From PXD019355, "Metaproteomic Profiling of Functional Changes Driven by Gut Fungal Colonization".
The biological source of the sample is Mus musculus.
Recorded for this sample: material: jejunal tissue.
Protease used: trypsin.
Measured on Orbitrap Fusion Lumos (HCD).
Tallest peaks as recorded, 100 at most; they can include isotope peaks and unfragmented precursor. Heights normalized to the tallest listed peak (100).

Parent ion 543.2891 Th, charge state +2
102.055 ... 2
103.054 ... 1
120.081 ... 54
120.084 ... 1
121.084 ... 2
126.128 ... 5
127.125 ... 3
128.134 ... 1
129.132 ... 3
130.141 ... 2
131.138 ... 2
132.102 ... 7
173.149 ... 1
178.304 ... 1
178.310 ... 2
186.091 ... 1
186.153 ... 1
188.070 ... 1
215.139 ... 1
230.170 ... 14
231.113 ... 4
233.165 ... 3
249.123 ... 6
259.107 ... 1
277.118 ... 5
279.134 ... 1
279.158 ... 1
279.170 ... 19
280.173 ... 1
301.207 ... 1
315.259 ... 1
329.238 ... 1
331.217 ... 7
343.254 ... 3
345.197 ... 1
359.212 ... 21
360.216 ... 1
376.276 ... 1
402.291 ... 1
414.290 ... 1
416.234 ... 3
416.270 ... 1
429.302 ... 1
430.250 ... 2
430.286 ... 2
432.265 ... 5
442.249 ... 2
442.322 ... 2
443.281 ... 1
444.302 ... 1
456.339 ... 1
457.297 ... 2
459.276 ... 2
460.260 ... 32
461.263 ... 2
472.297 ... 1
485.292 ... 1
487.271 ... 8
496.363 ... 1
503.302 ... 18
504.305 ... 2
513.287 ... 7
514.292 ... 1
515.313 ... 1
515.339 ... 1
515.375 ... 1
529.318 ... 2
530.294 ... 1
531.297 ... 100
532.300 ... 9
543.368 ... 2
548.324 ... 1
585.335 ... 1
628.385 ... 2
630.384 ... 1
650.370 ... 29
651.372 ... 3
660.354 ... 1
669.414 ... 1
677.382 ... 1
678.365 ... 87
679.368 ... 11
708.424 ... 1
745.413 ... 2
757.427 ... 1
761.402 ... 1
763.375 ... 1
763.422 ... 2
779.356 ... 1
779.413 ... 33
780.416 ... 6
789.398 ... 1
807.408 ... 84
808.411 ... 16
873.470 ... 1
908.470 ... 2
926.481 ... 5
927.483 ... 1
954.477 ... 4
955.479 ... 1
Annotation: 132.102 [y1 +L] | 279.170 [y2 +F] | 359.212 [b1 +(+229.16)-E] | 460.260 [b2 +T] | 531.297 [b3 +A] | 678.365 [b4 +F] | 807.408 [b5 +E] | 954.477 [b6 +F] | 442.249 [b2-18] | 513.287 [b3-18] | 660.354 [b4-18] | 789.398 [b5-18] | 331.217 [a1] | 432.265 [a2] | 503.302 [a3] | 650.370 [a4] | 779.413 [a5] | 926.481 [a6] | 249.123 [internal FE-28] | 259.107 [internal FE-18] | 277.118 [internal FE] | 102.055 [immonium E] | 120.081 [immonium F] | 230.170 [cleaved tag] | 126.128 [reporter ion] | 127.125 [reporter ion] | 128.134 [reporter ion] | 129.132 [reporter ion] | 130.141 [reporter ion] | 131.138 [reporter ion] | 121.084 [immonium F iso1] | 280.173 [y2 iso1] | 360.216 [b1 iso1] | 461.263 [b2 iso1] | 504.305 [a3 iso1] | 514.292 [b3-18 iso1] | 532.300 [b3 iso1] | 651.372 [a4 iso1] | 679.368 [b4 iso1] | 780.416 [a5 iso1] | 808.411 [b5 iso1] | 927.483 [a6 iso1] | 955.479 [b6 iso1]
Candidates, best first:
#1 (+229.16)-ETAFEFL, 99%
PTMs: a TMT 6/10/11-plex tag on the N-terminus
Elemental formula: C49[13C]4H77N8[15N]O15
Calculated monoisotopic mass: 1084.5644 Da
Share of listed intensity explained: 88%
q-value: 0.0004
Protein: Malate dehydrogenase, cytoplasmic (Mdh1, P14152)
Species: Mus musculus
Measured neutral mass: 1084.564 Da
Residues the ladder does not order: none